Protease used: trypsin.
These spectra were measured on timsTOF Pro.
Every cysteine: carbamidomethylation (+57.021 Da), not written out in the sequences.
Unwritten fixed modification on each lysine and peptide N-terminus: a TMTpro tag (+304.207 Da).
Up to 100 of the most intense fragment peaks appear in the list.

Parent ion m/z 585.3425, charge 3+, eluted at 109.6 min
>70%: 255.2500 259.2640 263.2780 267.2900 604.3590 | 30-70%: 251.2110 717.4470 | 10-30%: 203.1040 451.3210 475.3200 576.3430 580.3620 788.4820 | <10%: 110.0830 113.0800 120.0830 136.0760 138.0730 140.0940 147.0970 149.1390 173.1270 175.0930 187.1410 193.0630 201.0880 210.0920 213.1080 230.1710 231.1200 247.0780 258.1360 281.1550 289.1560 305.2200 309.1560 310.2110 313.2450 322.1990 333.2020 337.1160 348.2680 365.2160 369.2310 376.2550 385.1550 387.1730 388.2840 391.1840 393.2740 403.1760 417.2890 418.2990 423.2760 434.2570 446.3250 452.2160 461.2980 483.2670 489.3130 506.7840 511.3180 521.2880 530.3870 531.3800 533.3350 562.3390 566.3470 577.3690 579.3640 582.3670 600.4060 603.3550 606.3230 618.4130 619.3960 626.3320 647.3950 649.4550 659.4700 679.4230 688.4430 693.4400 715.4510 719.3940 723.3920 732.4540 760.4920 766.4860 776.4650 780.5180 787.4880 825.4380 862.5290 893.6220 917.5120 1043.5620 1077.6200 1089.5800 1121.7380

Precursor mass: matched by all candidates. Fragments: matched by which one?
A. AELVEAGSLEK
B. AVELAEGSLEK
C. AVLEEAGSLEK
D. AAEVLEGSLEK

(B)
Matched b and y ions by option: 6 for A, 9 for B, 7 for C and 6 for D.

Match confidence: firm, 99%
What each peak is: b3 604.3590, b4 717.4470, y2 580.3620, y1 451.3210, b5 788.4820, b2 475.3200, b1 376.2550, y3 693.4400, a5 760.4920, b6 917.5120, b8-H2O 1043.5620